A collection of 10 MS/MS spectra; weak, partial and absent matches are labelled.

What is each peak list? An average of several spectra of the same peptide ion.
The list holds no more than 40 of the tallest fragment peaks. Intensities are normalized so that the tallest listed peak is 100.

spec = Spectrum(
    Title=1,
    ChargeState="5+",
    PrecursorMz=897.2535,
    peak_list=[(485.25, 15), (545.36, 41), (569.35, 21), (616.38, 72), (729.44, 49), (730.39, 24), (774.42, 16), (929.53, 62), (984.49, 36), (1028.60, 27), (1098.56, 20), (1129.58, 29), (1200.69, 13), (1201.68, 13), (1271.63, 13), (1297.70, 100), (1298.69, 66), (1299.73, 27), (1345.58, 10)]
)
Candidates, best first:
1) IAPASMEVNALPSIADIPLYDADVQQEEGFPATVEALAEQIR	60%
Ion assignments: {"1297.70": "y12", "616.38": "y5", "1298.69": "y12 M+1", "929.53": "y8", "729.44": "y6", "545.36": "y4", "984.49": "b10", "1129.58": "y10", "1028.60": "y9", "730.39": "y6 M+1", "1200.69": "y11"}

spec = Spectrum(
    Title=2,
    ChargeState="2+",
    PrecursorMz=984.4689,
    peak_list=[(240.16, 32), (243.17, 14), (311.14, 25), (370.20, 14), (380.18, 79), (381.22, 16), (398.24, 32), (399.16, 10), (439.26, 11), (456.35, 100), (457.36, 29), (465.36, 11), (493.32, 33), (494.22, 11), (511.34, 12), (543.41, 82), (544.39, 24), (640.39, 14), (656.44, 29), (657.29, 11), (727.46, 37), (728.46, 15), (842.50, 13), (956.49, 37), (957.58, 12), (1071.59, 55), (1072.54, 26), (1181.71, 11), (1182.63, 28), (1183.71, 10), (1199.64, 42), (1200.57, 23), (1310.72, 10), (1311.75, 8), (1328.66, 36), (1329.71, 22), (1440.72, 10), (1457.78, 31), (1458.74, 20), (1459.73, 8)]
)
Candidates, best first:
1) Q[-17.0265]QASLEEQN[+0.9840]NDALSPAIR	75%
2) Q[-17.0265]QASLEEQNN[+0.9840]DALSPAIR	25%
The site of the modification is ambiguous.
Ion assignments (top candidate): {"456.35": "y4", "543.41": "y5", "380.18": "b4-18", "1071.59": "y10", "1199.64": "y11", "956.49": "y9", "727.46": "y7", "1328.66": "y12", "493.32": "b5-18", "398.24": "b4", "240.16": "b2", "1457.78": "y13", "457.36": "y4 M+1", "656.44": "y6", "1182.63": "y11-17", "1072.54": "y10 M+1", "311.14": "b3", "544.39": "y5 M+1", "1200.57": "y11 M+1", "1329.71": "y12 M+1", "1458.74": "y13 M+1", "728.46": "y7 M+1", "640.39": "b6", "370.20": "a4", "842.50": "y8", "511.34": "b5", "957.58": "y9 M+1", "439.26": "y4-17", "657.29": "y6 M+1", "1181.71": "y11-18", "1310.72": "y12-18", "1183.71": "y11-17 M+1", "399.16": "b4 M+1", "1440.72": "y13-17", "1311.75": "y12-18 M+1"}

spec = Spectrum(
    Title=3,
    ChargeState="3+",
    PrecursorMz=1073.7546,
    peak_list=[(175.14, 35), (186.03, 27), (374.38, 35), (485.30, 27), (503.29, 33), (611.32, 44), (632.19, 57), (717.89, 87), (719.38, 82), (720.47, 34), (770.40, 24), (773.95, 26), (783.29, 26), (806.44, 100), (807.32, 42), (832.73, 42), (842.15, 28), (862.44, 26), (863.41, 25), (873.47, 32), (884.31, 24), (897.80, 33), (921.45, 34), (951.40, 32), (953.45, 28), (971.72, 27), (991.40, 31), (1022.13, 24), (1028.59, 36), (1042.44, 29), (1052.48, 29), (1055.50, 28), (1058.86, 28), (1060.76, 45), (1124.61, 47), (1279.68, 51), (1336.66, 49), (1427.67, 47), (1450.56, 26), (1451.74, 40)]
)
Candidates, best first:
1) NASNDGSEGM[+15.9949]LGAGTGM[+15.9949]DAN[+0.9840]GGNGNMSSEEQAR	80%
Ion assignments: {"806.44": "y7", "719.38": "y6", "632.19": "y5", "1279.68": "y12", "1336.66": "y13", "807.32": "y7 M+1", "1451.74": "y14", "175.14": "y1", "374.38": "y3", "921.45": "y18^2", "720.47": "y6 M+1", "503.29": "y4", "1055.50": "y22-18^2", "186.03": "b2", "485.30": "y4-18 or b5-17", "783.29": "b17-18^2 or b17-17^2"}

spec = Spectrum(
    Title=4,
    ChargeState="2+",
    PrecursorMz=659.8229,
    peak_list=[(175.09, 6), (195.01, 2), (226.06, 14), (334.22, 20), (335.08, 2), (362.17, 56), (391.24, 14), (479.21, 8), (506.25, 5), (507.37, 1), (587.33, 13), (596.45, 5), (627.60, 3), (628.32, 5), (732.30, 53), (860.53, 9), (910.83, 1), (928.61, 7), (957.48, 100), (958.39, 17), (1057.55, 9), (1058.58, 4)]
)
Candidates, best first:
1) Q[-17.0265]LHPKPEDESR	99%
Modified residues: cyclisation to pyroglutamate on Q1; Explained intensity: 91%
Ion assignments: {"957.48": "y8", "362.17": "b3", "732.30": "y6", "334.22": "a3", "958.39": "y8 M+1", "391.24": "y3", "587.33": "b5", "1057.55": "b9", "860.53": "y7", "479.21": "y8^2", "928.61": "b8", "175.09": "y1", "506.25": "y4", "1058.58": "b9 M+1", "507.37": "y4 M+1"}

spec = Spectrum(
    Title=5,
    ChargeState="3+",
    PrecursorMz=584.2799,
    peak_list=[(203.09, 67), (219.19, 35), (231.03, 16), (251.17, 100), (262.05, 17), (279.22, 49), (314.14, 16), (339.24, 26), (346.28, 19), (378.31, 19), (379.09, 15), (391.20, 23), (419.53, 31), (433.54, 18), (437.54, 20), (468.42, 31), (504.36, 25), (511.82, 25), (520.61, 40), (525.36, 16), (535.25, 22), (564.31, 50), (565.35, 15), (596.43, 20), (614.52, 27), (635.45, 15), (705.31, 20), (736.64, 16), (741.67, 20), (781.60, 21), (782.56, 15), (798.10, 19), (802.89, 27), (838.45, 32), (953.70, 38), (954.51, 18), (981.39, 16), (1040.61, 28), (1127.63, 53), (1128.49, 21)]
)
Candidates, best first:
1) FMVM[+15.9949]VSSN[+0.9840]GGQQHIAK	95%
Modified residues: oxidation on M4 and deamidation on N8; Explained intensity: 54%
Ion assignments: {"251.17": "a2", "1127.63": "y11", "564.31": "y11^2", "279.22": "b2", "520.61": "y10^2", "953.70": "y9", "838.45": "y8", "468.42": "y4", "419.53": "y8^2", "1040.61": "y10", "511.82": "y10-18^2", "781.60": "y7", "1128.49": "y11 M+1", "596.43": "y5", "378.31": "b3", "954.51": "y9 M+1", "525.36": "b4"}

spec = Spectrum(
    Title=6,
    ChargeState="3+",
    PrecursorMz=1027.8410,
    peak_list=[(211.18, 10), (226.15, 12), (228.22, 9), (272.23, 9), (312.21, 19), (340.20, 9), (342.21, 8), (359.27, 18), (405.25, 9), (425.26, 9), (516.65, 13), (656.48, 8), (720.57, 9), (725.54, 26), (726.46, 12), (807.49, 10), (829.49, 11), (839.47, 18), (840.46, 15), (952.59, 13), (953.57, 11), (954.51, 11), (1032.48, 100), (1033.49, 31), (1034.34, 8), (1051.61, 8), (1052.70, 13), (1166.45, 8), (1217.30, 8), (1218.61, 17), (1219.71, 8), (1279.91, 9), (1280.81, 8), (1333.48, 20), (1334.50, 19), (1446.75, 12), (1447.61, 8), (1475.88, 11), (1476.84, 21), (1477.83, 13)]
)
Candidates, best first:
1) INPIEDM[+15.9949]PYDEN[+0.9840]GTPVDIVLNPLGVPSR	60%
2) INPIEDM[+15.9949]PYDENGTPVDIVLN[+0.9840]PLGVPSR	30%
The site of the modification is ambiguous.
Ion assignments (top candidate): {"725.54": "y7", "1333.48": "b11", "1334.50": "b11 M+1", "359.27": "y3", "839.47": "y8", "1218.61": "b22-18^2", "952.59": "y9", "726.46": "y7 M+1", "1475.88": "y14", "829.49": "b7", "211.18": "b2-17", "228.22": "b2", "1279.91": "y12", "342.21": "y3-17", "1280.81": "y12 M+1", "1051.61": "y10"}

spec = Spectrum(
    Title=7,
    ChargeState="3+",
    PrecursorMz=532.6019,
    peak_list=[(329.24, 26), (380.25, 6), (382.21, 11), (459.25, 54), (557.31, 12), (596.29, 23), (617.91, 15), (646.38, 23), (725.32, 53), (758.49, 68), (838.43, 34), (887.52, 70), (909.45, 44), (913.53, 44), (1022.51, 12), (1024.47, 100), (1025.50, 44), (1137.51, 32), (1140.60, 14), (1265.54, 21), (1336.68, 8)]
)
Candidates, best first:
1) IDDIDHEIADLQAK	75%
2) IDN[+0.9840]IDHEIADLQAK	15%
Ion assignments (top candidate): {"1024.47": "y9", "887.52": "y8", "758.49": "y7", "459.25": "y4", "725.32": "b13^2", "1025.50": "y9 M+1", "838.43": "b7", "1137.51": "b10", "329.24": "y3-17", "617.91": "y11-18^2", "1022.51": "b9", "557.31": "y5-17"}

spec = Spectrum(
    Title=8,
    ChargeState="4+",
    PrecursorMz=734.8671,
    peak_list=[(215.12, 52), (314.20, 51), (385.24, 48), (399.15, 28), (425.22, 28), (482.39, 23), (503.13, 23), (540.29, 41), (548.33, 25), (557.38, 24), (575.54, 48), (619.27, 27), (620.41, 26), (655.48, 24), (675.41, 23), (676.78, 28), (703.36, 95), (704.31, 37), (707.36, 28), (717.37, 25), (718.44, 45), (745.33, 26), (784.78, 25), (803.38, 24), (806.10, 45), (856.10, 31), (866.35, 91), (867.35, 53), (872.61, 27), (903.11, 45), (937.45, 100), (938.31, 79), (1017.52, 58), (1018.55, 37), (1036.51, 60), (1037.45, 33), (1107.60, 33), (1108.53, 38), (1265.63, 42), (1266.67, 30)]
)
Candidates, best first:
1) DVVAYAVQNGIPVPTFSAAVAYYDSYR	99%
Modified residues: none; Explained intensity: 63%
Ion assignments: {"937.45": "y7", "703.36": "y5", "866.35": "y6", "1036.51": "y8", "1017.52": "b10", "867.35": "y6 M+1", "215.12": "b2", "314.20": "b3", "385.24": "b4", "718.44": "b7", "806.10": "y14^2", "1265.63": "y11", "540.29": "y4", "704.31": "y5 M+1", "1018.55": "b10 M+1", "1037.45": "y8 M+1", "1107.60": "y9", "1266.67": "y11 M+1", "425.22": "y3", "619.27": "b6", "548.33": "b5"}

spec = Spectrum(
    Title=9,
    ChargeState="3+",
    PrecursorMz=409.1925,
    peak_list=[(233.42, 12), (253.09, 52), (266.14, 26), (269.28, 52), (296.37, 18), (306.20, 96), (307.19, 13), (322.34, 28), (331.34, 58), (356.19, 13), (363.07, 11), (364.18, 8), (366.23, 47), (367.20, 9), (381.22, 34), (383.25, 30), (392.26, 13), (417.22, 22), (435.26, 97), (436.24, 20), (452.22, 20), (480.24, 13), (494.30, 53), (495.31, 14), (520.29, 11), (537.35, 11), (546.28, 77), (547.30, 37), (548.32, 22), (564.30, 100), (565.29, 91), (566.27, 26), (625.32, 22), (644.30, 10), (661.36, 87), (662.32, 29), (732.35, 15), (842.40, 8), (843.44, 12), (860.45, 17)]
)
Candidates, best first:
1) LDHQAPEEMR	99%
Modified residues: none; Explained intensity: 52%
Ion assignments: {"564.30": "y4", "435.26": "y3", "306.20": "y2", "661.36": "y5", "331.34": "y5^2", "494.30": "b4", "366.23": "b3", "322.34": "y5-18^2", "417.22": "y3-18", "436.24": "y3 M+1", "860.45": "y7", "732.35": "y6", "495.31": "b4 M+1", "843.44": "y7-17", "644.30": "y5-17 or b6-18", "367.20": "b3 M+1", "842.40": "y7-18"}

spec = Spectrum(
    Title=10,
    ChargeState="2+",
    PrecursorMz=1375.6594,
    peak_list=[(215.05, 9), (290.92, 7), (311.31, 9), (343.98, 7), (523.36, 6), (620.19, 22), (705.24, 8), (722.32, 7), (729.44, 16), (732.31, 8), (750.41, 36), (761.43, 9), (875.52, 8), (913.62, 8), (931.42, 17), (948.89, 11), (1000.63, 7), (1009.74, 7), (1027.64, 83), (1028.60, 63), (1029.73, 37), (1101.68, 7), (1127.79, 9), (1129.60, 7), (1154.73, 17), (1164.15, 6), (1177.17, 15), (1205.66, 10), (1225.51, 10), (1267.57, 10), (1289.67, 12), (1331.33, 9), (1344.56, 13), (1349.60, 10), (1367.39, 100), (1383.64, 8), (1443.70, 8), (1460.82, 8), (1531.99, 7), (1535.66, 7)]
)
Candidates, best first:
1) QAQDGHLPTLDLTASTGISDTSYSGSK	90%
Modified residues: none; Explained intensity: 24%
Ion assignments: {"750.41": "b7", "620.19": "b6-17", "1154.73": "y23^2", "931.42": "y9", "729.44": "y7", "1289.67": "y13 or b12", "311.31": "b3-17", "732.31": "b7-18", "1101.68": "y11", "1531.99": "b15-17", "523.36": "y5-18"}

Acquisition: The specimen is from Escherichia coli. Fragmentation mode: HCD. Fragments were measured at unit resolution, so match them within 0.5 m/z.